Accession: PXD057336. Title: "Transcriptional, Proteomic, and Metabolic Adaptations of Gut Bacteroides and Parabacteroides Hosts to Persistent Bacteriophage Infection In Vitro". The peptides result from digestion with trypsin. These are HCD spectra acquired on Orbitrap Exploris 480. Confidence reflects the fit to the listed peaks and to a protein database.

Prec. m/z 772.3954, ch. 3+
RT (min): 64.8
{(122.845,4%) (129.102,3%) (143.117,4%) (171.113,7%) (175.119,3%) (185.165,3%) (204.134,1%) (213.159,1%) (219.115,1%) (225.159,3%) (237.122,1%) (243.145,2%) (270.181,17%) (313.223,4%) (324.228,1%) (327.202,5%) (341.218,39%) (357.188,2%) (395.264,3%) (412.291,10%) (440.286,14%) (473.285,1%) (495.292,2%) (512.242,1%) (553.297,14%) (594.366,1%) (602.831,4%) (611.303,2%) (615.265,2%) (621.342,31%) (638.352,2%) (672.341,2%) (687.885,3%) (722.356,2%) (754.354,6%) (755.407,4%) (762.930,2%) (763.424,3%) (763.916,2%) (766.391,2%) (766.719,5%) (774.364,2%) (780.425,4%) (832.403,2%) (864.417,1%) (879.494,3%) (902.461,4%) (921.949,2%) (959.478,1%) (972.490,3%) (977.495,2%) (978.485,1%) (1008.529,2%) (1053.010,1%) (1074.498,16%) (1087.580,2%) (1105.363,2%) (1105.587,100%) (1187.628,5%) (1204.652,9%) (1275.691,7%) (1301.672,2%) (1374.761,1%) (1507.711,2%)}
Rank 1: RTNQNMTIDLRPIC[Carbamidomethyl]EIGQR
Conf.: good
Modifications: carbamidomethylation on C14
Chemical formula: C94H163N33O31S2
Error: +0.4 ppm
Precursor neutral mass: 2314.164 Da
Fragment assignments:
ion	m/z
y(1)	175.119
y(4)	473.285
y(8)	972.490
y(10)^2+	621.342
b(8)	959.478
b(9)	1074.498
b(11)^2+	672.341
b(15)^2+	921.949
b(16)^2+	978.485
prec-H2O^3+	766.391
prec-NH3^3+	766.719
Another precursor seems to contribute: GIVAVPEVGEVYKGK (2+, m/z 772.94): b(2) 171.113, y(2) 204.134, b(3) 270.181, b(4) 341.218, b(5) 440.286, y(4) 495.292, y(7) 780.425, y(8) 879.494, y(9) 1008.529, y(10) 1105.587, y(11) 1204.652, y(12) 1275.691, y(13) 1374.761